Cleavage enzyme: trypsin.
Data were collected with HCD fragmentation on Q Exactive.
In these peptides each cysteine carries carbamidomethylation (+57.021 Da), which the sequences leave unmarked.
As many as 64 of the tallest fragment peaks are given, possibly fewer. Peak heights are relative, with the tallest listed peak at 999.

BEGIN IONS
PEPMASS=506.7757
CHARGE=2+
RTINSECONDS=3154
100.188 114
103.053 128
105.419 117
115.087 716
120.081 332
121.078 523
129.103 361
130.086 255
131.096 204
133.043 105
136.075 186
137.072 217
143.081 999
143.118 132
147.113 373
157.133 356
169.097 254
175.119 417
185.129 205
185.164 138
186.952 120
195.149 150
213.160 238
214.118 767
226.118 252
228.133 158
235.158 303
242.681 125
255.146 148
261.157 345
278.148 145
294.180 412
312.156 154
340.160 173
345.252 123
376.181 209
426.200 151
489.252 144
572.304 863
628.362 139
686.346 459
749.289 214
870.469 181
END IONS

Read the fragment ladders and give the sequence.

The precursor appears at m/z 506.7757 with charge 2+; its neutral mass is 1011.537 Da.

y series | from C-terminus | start H2O + H+ (19.018):
y1 147.113: +128.095 = K
y2 261.157: +114.044 = N
y3 376.181: +115.024 = D
y5 572.304: +196.123 = a gap, perhaps P + V
y6 686.346: +114.042 = N
y8 870.469: +184.123 = a gap, perhaps A + L/I
From the last y ion up to MH+: 142.08 = maybe A + A

Series: b; read from: N-terminus; start: a proton (1.007):
b2 143.081: +142.074 = maybe A + A
b3 214.118: +71.037 = A

Between the cleavages of b 214.118 and y 686.346, by the precursor mass: 113.09 = L/I

From these steps alone: {142.074}ALN{196.123}DNK. Mass does not tell L from I, so L stands for either.

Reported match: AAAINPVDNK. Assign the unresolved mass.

AA accounts for the 142.074 gap (calc. 142.074).
PV accounts for the 196.123 gap (calc. 196.121).
Whole peptide: calculated 1011.535 Da, measured 1011.537.

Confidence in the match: 99%
Matched peaks: 147.113 y1, 261.157 y2, 376.181 y3, 572.304 y5, 686.346 y6, 870.469 y8, 143.081 b2, 214.118 b3, 129.103 y1-H2O, 130.086 y1-NH3, 115.087 a2, 157.133 int. AI-CO, 185.129 int. AI, 228.133 int. IN, 312.156 int. PVD, 426.200 int. NPVD